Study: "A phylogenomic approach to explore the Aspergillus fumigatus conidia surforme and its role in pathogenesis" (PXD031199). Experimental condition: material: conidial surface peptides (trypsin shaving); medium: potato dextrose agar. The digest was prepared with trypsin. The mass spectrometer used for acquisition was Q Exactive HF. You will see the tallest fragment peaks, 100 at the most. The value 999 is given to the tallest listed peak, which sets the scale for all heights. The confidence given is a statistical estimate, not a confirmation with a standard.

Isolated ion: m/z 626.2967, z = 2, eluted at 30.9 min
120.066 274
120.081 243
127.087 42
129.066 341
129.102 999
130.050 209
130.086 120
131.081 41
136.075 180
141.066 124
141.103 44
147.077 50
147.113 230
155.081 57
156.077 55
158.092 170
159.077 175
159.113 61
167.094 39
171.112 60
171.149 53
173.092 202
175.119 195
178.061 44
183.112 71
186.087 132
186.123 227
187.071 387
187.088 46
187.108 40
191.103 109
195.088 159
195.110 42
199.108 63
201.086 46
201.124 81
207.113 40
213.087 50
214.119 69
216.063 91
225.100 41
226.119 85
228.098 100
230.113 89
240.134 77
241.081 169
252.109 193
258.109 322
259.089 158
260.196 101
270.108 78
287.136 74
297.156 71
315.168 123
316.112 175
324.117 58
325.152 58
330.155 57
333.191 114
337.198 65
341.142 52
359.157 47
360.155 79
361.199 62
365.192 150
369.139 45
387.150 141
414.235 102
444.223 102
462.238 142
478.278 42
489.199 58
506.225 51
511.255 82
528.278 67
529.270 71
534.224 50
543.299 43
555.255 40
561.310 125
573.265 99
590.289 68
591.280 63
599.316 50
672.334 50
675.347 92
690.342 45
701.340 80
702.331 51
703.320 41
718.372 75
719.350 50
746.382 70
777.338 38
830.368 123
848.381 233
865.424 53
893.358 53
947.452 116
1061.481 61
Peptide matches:
1. AGEEFGKEVNAT (confidence 0.99)
Modifications: none | Molecular formula: C53H82N14O21 | Explained intensity: 31% | Cleavages seen: 8 of 11 | Peptide ends: one end was not made by the enzyme | Stretches of unproven order: A1-G2, G6-E8
Marked peaks: 120.066 y1 | 120.081 Imm-F | 129.066 b2 | 173.092 y2-H2O | 191.103 y2 | 230.113 a3 | 258.109 b3 | 287.136 y3-H2O | 297.156 internal GKE-H2O | 315.168 internal GKE | 316.112 internal GEE | 333.191 internal FGK | 359.157 a4 | 369.139 b4-H2O | 387.150 b4 | 414.235 internal GKEV | 462.238 internal EFGK | 506.225 a5 | 534.224 b5 | 701.340 y7-NH3 | 718.372 y7 | 830.368 b8-H2O | 848.381 b8 | 947.452 b9 | 1061.481 b10